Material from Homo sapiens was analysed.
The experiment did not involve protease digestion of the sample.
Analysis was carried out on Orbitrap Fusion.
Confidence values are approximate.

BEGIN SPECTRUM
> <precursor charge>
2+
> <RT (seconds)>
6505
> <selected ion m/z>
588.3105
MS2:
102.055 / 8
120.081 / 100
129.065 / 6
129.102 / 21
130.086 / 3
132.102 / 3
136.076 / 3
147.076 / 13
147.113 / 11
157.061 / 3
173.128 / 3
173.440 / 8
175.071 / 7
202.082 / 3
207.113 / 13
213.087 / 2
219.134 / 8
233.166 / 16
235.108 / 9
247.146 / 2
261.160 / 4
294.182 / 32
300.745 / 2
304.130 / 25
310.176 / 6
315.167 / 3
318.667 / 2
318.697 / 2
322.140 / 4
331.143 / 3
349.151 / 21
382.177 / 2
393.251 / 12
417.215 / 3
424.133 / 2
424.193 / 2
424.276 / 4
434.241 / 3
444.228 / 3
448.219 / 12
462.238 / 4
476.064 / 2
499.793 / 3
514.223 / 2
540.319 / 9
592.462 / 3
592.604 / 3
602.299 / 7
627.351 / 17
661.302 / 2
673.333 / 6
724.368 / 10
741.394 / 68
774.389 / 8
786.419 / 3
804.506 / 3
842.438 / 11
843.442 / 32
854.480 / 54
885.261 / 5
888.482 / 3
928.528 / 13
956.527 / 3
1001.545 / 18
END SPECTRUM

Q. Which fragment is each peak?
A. y1 +K 147.113; y2 +F 294.182; y3 +V 393.251; y4 +F 540.319; y5 +S 627.351; y6 +N 741.394; y7 +L 854.480; y8 +F 1001.545; b2 +SS 175.071; b3 +F 322.140; y1-H2O 129.102; y1-NH3 130.086; y6-NH3 724.368; b2-H2O 157.061; b3-H2O 304.130; b4-H2O 417.215; a2 147.076; internal NS 202.082; internal SF-CO 207.113; internal FL-CO 233.166; internal SF 235.108; internal FV 247.146; internal FL 261.160; internal LNS 315.167; internal NSF-H2O 331.143; internal NSF 349.151; internal NSFV 448.219; internal SFLN 462.238; Imm-F 120.081

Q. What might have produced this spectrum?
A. SSFLNSFVFK 0.99

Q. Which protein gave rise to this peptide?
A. Ubiquitin-protein ligase E3B (UBE3B, Q7Z3V4), residues 564 to 573.